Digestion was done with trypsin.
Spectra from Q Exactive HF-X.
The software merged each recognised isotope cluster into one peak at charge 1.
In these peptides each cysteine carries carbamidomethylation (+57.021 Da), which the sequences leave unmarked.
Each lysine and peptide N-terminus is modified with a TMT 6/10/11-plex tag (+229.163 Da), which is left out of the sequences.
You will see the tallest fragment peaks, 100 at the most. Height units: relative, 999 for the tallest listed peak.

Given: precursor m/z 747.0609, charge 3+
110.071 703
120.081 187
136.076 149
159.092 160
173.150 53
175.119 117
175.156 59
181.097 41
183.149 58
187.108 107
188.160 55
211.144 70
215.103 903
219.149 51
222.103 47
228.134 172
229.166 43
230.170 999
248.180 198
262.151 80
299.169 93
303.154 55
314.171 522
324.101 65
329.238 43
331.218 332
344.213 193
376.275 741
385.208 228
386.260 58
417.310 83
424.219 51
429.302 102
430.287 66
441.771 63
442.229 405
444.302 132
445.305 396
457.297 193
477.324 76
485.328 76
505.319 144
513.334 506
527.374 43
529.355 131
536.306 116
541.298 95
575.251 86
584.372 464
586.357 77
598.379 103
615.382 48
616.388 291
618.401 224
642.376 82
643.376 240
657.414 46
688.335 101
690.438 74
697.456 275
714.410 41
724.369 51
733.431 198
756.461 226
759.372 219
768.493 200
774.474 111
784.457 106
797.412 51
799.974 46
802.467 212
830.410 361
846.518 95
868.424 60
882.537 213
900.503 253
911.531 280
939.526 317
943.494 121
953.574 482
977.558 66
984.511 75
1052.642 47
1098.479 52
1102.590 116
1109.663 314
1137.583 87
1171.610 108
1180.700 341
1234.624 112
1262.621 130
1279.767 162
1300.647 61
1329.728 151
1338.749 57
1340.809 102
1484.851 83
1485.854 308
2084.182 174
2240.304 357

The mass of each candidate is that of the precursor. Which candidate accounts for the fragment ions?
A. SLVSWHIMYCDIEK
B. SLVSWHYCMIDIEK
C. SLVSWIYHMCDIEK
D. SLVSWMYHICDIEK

Candidate B. A count of matched b and y ions gives 10 for A, 15 for B, 8 for C and 8 for D.

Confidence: 99%
Assignments: 376.275 [y1], 505.319 [y2], 618.401 [y3], 733.431 [y4], 846.518 [y5], 977.558 [y6], 1137.583 [y7], 1300.647 [y8], 430.287 [b2], 529.355 [b3], 616.388 [b4], 802.467 [b5], 939.526 [b6], 1102.590 [b7], 1262.621 [b8], 598.379 [b4-H2O], 784.457 [b5-H2O], 688.335 [b9-H2O++], 774.474 [a5], 911.531 [a6], 1234.624 [a8], 110.071 [immonium H], 136.076 [immonium Y], 159.092 [immonium W], 230.170 [tag ion]